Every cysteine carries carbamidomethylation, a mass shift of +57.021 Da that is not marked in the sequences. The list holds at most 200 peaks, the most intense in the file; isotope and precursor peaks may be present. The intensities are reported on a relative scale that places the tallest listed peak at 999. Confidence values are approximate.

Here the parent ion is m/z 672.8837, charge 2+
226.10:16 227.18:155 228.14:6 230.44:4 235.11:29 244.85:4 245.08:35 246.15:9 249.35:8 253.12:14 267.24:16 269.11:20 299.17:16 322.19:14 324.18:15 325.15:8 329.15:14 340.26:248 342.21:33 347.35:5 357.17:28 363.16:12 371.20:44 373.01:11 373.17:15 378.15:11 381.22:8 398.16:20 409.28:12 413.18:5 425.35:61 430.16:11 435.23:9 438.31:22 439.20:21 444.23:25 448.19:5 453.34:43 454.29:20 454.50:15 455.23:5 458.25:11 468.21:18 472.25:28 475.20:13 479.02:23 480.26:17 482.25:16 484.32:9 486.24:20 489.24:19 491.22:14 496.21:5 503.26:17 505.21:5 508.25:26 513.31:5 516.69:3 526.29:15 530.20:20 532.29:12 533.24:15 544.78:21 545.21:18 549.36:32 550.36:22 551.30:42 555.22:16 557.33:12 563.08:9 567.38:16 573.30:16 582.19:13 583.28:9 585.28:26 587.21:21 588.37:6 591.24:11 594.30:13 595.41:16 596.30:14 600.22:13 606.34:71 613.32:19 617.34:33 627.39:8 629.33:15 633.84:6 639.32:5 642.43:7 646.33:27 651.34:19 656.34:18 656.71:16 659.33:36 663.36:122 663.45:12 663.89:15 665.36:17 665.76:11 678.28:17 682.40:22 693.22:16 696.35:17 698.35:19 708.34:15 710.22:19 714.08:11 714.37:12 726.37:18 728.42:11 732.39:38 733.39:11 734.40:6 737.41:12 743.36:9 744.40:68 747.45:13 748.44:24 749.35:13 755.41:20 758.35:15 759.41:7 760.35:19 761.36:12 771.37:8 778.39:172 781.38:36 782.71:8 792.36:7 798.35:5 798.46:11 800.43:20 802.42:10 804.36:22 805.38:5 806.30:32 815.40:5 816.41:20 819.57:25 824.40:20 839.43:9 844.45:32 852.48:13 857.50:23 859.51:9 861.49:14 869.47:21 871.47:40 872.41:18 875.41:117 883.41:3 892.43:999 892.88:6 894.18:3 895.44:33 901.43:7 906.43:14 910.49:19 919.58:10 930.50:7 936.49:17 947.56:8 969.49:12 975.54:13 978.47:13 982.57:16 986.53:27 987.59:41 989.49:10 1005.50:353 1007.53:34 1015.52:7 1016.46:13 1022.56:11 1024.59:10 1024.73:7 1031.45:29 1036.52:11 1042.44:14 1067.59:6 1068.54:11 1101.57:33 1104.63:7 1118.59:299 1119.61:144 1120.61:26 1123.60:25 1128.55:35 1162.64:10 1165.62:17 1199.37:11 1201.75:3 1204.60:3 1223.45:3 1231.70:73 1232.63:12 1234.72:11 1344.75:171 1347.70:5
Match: IILINN[+0.9840]GGGGIFR
Assignment confidence: secure, 99%
Mods: deamidation on N6 | Precursor error: -2.4 ppm | Share of listed intensity explained: 52% | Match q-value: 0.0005 | Protein match: 2-succinyl-5-enolpyruvyl-6-hydroxy-3-cyclohexene-1-carboxylate synthase (menD, A5FG67) | Organism: Flavobacterium johnsoniae | Precursor neutral mass: 1343.753 Da | Stretches of unproven order: F12-R13
Explained peaks:
- 227.18: b2
- 322.19: y2
- 340.26: b3
- 425.35: a4
- 453.34: b4
- 503.26: y10^2+
- 532.29: y5-NH3
- 551.30: y11-NH3^2+
- 567.38: b5
- 606.34: y6
- 646.33: y7-NH3
- 663.36: y7
- 663.89: parent-H2O^2+
- 778.39: y8
- 875.41: y9-NH3
- 892.43: y9
- 910.49: b10
- 1005.50: y10
- 1101.57: y11-NH3
- 1118.59: y11
- 1119.61: y11 isotope
- 1120.61: y11 2nd isotope
- 1231.70: y12

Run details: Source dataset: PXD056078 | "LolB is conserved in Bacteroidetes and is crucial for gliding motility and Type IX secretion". The biological material was derived from Flavobacterium johnsoniae. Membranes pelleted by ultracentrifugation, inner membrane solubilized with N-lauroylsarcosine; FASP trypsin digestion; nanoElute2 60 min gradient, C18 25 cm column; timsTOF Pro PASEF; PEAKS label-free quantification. enzyme=trypsin. Data were collected on timsTOF Pro.